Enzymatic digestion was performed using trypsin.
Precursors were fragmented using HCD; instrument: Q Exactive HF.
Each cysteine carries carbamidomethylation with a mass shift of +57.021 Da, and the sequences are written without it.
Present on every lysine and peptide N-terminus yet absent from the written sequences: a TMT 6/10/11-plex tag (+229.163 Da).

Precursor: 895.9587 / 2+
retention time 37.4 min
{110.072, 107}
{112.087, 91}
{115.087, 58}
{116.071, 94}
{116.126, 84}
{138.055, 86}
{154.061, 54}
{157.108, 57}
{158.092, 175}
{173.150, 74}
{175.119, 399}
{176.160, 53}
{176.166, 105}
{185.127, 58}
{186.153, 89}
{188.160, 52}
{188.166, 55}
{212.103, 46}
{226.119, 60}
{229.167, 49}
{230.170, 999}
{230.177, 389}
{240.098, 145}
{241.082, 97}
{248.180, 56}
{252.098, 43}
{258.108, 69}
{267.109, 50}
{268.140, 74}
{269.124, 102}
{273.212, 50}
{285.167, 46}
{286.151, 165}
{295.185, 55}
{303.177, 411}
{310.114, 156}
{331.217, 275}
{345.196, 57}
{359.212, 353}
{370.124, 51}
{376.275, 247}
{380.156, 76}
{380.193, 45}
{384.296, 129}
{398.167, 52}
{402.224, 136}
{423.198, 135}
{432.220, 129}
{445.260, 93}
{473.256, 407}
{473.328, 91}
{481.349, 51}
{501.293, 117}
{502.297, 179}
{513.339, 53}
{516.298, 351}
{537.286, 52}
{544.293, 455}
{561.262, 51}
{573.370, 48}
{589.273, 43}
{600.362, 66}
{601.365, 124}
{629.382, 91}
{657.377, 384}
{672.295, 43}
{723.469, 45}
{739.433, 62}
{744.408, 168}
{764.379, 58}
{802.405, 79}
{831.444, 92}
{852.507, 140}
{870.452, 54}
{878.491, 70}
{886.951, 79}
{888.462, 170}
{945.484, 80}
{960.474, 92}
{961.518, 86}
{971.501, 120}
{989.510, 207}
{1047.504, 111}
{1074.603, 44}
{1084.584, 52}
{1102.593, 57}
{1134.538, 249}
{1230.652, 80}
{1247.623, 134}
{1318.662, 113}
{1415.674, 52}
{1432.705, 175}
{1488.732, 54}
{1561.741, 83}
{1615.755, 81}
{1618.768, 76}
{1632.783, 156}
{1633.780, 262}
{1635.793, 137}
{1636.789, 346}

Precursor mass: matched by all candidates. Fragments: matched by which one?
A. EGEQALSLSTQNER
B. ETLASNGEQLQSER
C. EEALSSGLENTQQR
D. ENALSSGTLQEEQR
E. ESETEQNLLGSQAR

ENALSSGTLQEEQR, option D.

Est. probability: 0.99
Peak annotations: 112.087 immonium R-NH3; 157.108 y1-H2O; 158.092 y1-NH3; 175.119 y1; 185.127 AL internal; 230.170 tag ion; 240.098 QE-H2O internal; 258.108 QE internal; 285.167 y2-H2O; 286.151 y2-NH3; 303.177 y2; 331.217 a1; 359.212 b1; 432.220 y3; 445.260 a2; 473.256 b2; 516.298 a3; 544.293 b3; 561.262 y4; 629.382 a4; 657.377 b4; 672.295 y5-NH3; 744.408 b5; 802.405 y6; 831.444 b6; 870.452 b7-H2O; 886.951 prec-H2O^2+; 888.462 b7; 960.474 y8; 961.518 a8; 971.501 b8-H2O; 989.510 b8; 1047.504 y9; 1074.603 a9; 1084.584 b9-H2O; 1102.593 b9; 1134.538 y10; 1230.652 b10; 1247.623 y11; 1318.662 y12; 1415.674 y13-NH3; 1432.705 y13; 1488.732 b12